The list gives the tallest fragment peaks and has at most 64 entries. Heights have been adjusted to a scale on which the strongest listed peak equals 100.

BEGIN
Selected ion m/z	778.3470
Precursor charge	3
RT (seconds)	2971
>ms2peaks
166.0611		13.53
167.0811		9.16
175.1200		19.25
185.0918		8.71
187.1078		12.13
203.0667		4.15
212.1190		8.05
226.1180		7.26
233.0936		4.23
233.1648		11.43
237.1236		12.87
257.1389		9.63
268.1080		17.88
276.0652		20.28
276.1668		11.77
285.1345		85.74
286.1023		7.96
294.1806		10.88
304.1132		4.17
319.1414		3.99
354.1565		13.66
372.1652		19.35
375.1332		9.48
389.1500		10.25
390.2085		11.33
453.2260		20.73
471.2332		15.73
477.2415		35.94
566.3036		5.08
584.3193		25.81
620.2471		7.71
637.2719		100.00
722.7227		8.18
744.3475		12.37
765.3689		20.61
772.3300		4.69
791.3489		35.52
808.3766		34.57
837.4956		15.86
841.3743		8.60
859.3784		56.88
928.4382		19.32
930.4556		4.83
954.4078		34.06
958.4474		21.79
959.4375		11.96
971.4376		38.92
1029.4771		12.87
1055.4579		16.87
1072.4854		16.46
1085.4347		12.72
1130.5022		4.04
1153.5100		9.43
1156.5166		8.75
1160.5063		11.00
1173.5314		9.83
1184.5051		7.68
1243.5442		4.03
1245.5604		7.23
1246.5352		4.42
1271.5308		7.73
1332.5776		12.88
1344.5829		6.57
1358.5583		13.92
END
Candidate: FHSVIC(cam)DVSDTTYK(carb)C(cam)SNTR (confidence 90%)
PTMs: carbamidomethylation on C6, carbamylation on K14 and carbamidomethylation on C15
Chemical formula: C96H149N29O35S2
Precursor error: -0.9 ppm
Share of listed intensity explained: 76%
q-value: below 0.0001
Precursor neutral mass: 2332.019 Da
Order taken from the database: F1-H2, S9-D10
What each peak is:
mz,ion
637.2719,y5
285.1345,b2
859.3784,b7
971.4376,y7
477.2415,y4
791.3489,y6-NH3
808.3766,y6
954.4078,y7-NH3
584.3193,b5
958.4474,b8
453.2260,b4-H2O
276.0652,C(cam)D internal
372.1652,b3
175.1200,y1
1055.4579,y8-NH3
1072.4854,y8
471.2332,b4
1358.5583,y11-NH3
354.1565,b3-H2O
744.3475,b6
187.1078,SV internal
276.1668,y2
390.2085,y3
1160.5063,b10
389.1500,IC(cam)D internal
1173.5314,y9
257.1389,a2
375.1332,C(cam)DV internal
1156.5166,y9-NH3
841.3743,b7-H2O
286.1023,SDT-H2O internal
1271.5308,y10-NH3
620.2471,y5-NH3
1344.5829,b12-H2O
566.3036,b5-H2O
930.4556,a8
304.1132,SDT internal
203.0667,SD internal
1243.5442,b11-H2O
319.1414,y5²⁺

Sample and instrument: This sample is of Dreissena polymorpha origin. Enzymatic digestion was performed using trypsin. Mass spectrometer: Q Exactive HF.